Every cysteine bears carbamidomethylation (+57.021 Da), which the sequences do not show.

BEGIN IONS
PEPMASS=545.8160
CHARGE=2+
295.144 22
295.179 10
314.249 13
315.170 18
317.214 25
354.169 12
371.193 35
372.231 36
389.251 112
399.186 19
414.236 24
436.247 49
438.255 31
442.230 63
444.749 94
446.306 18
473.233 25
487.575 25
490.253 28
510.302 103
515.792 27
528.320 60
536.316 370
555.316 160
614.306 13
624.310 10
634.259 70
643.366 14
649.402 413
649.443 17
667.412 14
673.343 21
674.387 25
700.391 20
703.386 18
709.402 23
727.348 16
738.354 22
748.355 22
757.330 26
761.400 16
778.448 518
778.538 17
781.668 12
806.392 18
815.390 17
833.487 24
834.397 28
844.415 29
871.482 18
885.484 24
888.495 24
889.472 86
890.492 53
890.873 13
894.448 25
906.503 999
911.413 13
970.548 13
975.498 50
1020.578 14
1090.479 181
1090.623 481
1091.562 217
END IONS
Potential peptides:
- AIQELFK(+86.04)R 90%
Precursor error: -0.7 ppm
Bond coverage: 6 of 7
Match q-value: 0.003
Measured neutral mass: 1089.617 Da
Cleavage: one end was not made by the enzyme
Order taken from the database: K7-R8
Assignments: 295.179 (b3-H2O) | 371.193 (IQE internal) | 372.231 (y2-NH3) | 389.251 (y2) | 414.236 (a4) | 442.230 (b4) | 444.749 (y6-H2O^2) | 510.302 (y7^2) | 536.316 (y3) | 555.316 (b5) | 649.402 (y4) | 778.448 (y5) | 888.495 (y6-H2O) | 889.472 (y6-NH3) | 906.503 (y6) | 1090.623 (precursor)

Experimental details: The sample originates from Mus musculus. Experimental condition: material: kidney. The proteins were cleaved with trypsin. Data were collected on timsTOF Pro. Where isotope peaks gave a fragment's charge, it was converted to its singly charged m/z.